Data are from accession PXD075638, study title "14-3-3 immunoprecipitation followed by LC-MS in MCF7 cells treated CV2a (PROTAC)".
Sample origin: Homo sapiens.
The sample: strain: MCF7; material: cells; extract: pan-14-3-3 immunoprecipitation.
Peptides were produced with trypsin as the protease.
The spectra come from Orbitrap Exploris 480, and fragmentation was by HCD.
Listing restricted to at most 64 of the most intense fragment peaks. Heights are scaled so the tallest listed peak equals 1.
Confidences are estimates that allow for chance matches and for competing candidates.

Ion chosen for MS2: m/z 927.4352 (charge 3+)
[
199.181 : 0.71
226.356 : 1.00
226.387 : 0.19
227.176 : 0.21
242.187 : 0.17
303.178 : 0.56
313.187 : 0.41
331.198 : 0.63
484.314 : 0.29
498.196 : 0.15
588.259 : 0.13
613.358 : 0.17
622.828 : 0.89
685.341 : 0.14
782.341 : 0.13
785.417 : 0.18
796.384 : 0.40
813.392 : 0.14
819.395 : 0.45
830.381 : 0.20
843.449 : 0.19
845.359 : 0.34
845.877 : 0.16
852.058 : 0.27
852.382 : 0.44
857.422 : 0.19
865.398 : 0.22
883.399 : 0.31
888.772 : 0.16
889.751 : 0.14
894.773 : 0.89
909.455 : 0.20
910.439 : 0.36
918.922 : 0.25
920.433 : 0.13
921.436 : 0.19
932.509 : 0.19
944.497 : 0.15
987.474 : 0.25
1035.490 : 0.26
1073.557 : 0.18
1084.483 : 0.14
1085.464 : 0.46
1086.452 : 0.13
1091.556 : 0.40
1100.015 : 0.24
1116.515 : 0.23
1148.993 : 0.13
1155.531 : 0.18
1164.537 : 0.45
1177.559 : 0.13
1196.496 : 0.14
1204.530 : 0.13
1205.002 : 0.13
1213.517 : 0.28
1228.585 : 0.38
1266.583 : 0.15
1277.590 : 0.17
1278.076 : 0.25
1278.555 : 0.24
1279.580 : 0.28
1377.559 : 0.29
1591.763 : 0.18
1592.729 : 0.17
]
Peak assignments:
199.18  a2
227.18  b2
242.19  internal LK
313.19  y3-H2O
331.20  y3
484.31  b4
498.20  y4
613.36  b5
782.34  y7
785.42  y8-H3PO4
796.38  y15-H3PO4^2
843.45  b7
845.36  y15^2
865.40  y8-H2O
883.40  y8
894.77  precursor-H3PO4^3
918.92  y16^2
920.43  y17-H3PO4^2
921.44  precursor-H2O^3
944.50  b8
987.47  y10-H3PO4
1035.49  y19-H3PO4^2
1073.56  b9-H2O
1084.48  y19^2
1085.46  y10
1091.56  b9
1100.02  y20-H3PO4^2
1116.52  y11-H3PO4
1148.99  y20^2
1164.54  y21-H3PO4^2
1196.50  y11-H2O
1204.53  y21-H2O^2
1205.00  y21-NH3^2
1213.52  y21^2
1228.59  y22-H3PO4^2
1277.59  y22^2
1279.58  y12-H3PO4
1377.56  y12
1591.76  y15-H3PO4
Suggested sequence: LLKEETETFPSKYESDTGNLS[Phospho]PSK
Confidence: probable
Modifications: phosphorylation on S21
Calculated mass: 2779.2841 Da
Backbone bonds with an ion: 13 of 23
Neutral mass: 2779.284 Da